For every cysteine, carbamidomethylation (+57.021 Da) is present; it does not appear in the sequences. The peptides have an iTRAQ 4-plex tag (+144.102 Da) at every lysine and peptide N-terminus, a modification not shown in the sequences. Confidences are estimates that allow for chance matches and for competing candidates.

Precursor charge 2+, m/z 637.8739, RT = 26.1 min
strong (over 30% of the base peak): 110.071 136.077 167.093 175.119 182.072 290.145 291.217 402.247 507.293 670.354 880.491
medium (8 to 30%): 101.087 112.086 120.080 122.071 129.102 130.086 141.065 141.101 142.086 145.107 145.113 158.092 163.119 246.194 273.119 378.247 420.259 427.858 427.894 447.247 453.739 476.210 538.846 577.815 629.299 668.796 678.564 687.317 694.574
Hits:
1. HLPIYSEK (confidence 99%)
Modifications: only the fixed ones
Precursor mass error: +4.6 ppm
Matched intensity: 41%
Backbone bonds with an ion: 5 of 7
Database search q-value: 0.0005
Source protein: Myosin-11 (MYH11, P35749)
Position in protein: 130-137
Species: Homo sapiens
Neutral mass: 1273.733 Da
Order not fixed by the main ion series: H1-L2, P3-I4
Fragment ions: immonium H at 110.071, immonium Y at 136.077, y(1) at 291.217, y(2)-18 at 402.247, y(2) at 420.259, y(3) at 507.293, y(4) at 670.354, y(6) at 880.491

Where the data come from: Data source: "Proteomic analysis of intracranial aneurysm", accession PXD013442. Organism of origin: Homo sapiens. Experimental condition: material: brain vessel tissue; groups in itraq mix: control and three intracranial aneurysm subgroups (pooled). Digestion of the proteins employed trypsin. Instrument = LTQ Orbitrap; fragmentation = HCD.